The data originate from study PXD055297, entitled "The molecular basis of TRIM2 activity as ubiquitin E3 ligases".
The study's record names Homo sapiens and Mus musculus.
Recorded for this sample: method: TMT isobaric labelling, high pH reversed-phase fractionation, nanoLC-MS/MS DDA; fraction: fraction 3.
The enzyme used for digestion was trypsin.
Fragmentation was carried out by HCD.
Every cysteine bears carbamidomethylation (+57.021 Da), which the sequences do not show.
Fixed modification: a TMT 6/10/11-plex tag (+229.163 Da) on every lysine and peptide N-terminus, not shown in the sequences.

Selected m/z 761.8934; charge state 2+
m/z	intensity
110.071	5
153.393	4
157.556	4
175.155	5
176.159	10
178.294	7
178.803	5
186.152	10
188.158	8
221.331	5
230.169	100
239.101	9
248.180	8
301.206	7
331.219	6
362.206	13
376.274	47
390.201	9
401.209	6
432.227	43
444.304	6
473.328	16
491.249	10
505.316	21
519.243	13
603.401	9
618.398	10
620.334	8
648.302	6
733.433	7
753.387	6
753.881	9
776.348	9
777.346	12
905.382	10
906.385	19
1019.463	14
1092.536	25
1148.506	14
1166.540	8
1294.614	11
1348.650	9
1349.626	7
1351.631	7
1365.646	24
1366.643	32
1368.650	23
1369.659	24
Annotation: y1 +K = 376.274; y2 +E = 505.316; y3 +L = 618.398; b1 +C = 390.201; b2 +E = 519.243; b4 +QE = 776.348; b5 +E = 905.382; a1 = 362.206; a2 = 491.249; precursor-NH3(2+) = 753.387; tag ion = 230.169
First choice: CEQEELEK (prob. 0.99)
Modified residues: only the fixed ones
Elemental formula: C58[13C]8H109N13[15N]2O23S
Error: -1.8 ppm
Share of listed intensity explained: 36%
Cleavages seen: 6 of 7
Order taken from the database: Q3-E4